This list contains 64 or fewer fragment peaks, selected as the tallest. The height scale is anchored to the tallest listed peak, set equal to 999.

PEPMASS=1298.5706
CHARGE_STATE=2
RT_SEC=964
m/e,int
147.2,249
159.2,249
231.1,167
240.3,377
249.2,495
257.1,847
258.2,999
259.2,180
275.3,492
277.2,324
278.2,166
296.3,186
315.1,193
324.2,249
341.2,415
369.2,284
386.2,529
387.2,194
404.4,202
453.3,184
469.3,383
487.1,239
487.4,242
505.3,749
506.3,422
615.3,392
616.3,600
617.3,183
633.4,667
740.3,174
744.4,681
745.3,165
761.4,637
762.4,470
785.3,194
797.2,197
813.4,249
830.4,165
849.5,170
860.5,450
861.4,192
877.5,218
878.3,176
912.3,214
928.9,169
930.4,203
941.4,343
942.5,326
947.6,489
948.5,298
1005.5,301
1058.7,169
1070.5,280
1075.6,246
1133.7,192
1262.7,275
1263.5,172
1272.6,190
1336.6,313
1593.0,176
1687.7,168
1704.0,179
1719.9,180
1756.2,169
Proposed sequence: YIM(+15.99)DNSHQQSDWQSVQQTEQK 0.99
Elemental formula: C108H162N32O41S; Precursor error: -1.1 ppm; Explained intensity: 44%; Bonds covered: 14 of 20; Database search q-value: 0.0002
Fragment matches:
| m/z | ion |
|---|---|
| 147.2 | y1 |
| 159.2 | imm(W) |
| 249.2 | a2 |
| 257.1 | y2-H2O |
| 275.3 | y2 |
| 277.2 | b2 |
| 404.4 | y3 |
| 505.3 | y4 |
| 616.3 | y5-NH3 |
| 617.3 | y5-NH3 M+1 |
| 633.4 | y5 |
| 740.3 | b6 |
| 761.4 | y6 |
| 849.5 | a7 |
| 860.5 | y7 |
| 861.4 | y7 M+1 |
| 877.5 | b7 |
| 930.4 | y8-NH3 |
| 947.6 | y8 |
| 948.5 | y8 M+1 |
| 1005.5 | b8 |
| 1075.6 | y9 |
| 1133.7 | b9 |
| 1719.9 | y14 |

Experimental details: This sample is of Apis mellifera origin. Conditions of this sample: material: hemocytes; extract: cell-surface tryptic shaving peptides. Protease for the digest: trypsin. Instrument used: Orbitrap Exploris 240. Fragmentation used: HCD. Fragment m/z values are accurate only to about 0.5.